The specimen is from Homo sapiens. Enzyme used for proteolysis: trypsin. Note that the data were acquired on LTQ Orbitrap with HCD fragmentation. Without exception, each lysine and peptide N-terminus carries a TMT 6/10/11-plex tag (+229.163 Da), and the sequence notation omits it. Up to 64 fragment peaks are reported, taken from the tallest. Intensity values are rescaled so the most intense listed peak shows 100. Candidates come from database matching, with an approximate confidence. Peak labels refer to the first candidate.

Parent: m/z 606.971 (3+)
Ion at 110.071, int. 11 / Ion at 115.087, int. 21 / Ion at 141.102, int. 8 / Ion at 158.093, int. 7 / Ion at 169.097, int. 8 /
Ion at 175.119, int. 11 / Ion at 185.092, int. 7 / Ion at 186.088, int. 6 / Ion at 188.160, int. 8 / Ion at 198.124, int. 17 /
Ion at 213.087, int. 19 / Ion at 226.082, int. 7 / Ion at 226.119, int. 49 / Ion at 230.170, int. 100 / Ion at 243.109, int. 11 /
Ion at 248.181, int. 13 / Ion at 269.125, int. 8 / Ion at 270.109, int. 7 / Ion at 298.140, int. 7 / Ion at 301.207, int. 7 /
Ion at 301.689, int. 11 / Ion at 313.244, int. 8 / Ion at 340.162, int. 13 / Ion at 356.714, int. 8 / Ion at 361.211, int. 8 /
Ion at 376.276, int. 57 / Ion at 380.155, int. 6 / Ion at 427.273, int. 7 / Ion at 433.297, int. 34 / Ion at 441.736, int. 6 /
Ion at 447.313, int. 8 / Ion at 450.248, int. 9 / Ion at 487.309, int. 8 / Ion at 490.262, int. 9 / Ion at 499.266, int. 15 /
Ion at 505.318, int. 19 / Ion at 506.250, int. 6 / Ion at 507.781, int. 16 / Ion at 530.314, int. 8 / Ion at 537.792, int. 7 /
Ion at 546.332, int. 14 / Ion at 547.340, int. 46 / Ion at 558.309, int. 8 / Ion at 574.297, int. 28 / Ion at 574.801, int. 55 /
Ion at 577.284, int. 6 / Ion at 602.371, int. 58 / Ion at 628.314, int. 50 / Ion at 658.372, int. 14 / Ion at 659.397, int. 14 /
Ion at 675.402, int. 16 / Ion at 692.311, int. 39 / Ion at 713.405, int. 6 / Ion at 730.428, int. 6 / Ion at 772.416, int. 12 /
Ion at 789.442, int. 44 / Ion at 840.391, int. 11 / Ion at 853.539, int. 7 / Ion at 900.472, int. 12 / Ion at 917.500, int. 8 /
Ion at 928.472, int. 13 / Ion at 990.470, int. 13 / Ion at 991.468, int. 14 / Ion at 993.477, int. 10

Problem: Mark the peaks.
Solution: 230.17 whole tag; 270.11 PDG internal; 301.69 y(3)^2; 356.71 y(4)-18^2; 376.28 y(1); 487.31 y(2)-18; 505.32 y(2); 506.25 b(2); 577.28 b(3); 602.37 y(3); 628.31 b(4)-64; 692.31 b(4); 713.41 y(4)-17; 730.43 y(4); 840.39 b(6)-64

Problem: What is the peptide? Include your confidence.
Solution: M(ox)EADPDGQQPEK
Assignment confidence: 99%

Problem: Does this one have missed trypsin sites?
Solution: Missed cleavages: none.

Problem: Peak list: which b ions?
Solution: b2, b3 and b4.

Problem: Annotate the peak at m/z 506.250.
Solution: The peak at m/z 506.250 is b(2): the first 2 residues (ME), charge 1+.

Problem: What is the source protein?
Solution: SWI/SNF complex subunit SMARCC1 (SMARCC1, Q92922), residues 781 to 792.